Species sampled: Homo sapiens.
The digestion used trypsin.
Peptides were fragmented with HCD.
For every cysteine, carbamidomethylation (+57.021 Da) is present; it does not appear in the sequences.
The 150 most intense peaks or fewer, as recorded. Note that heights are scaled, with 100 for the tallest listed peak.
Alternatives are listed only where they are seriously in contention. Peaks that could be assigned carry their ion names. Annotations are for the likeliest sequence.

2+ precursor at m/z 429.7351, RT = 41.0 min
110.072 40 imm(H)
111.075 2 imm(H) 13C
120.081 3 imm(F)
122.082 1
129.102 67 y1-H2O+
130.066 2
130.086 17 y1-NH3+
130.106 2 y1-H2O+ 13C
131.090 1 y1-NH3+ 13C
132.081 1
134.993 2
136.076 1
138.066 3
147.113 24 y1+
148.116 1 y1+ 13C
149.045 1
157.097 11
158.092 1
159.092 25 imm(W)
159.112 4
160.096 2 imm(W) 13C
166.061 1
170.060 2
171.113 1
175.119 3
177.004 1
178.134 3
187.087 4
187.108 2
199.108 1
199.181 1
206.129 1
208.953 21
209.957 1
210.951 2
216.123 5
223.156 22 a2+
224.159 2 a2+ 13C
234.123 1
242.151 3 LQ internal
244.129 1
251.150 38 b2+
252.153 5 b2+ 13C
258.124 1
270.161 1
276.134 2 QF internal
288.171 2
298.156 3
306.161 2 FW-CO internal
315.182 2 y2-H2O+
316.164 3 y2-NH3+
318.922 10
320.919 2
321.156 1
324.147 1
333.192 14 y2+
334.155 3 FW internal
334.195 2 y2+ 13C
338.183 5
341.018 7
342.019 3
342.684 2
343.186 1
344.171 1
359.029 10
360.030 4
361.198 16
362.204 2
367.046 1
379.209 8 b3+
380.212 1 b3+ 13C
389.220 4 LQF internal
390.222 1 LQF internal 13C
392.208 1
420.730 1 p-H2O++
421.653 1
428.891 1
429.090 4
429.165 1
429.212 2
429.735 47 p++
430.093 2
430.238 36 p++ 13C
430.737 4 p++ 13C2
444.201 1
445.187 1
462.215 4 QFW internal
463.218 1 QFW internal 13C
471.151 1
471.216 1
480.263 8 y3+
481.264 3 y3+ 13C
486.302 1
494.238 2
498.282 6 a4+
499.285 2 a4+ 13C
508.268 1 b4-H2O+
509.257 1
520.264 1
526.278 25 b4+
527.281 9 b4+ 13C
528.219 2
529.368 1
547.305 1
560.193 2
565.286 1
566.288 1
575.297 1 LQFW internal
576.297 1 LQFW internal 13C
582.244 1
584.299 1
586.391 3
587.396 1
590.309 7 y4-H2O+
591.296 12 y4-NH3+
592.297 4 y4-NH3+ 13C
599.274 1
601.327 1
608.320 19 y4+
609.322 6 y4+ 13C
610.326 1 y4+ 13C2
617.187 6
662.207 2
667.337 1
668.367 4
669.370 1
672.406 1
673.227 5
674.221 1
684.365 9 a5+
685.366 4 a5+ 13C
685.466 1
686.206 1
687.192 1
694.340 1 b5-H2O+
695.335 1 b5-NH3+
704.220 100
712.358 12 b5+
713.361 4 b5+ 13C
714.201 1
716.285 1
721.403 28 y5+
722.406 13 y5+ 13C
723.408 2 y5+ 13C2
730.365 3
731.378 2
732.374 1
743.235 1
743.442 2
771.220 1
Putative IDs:
1) HLQFWK (0.99)
Modified residues: none | Calculated monoisotopic mass: 857.4548 Da | Error: +1.0 ppm | Order taken from the database: none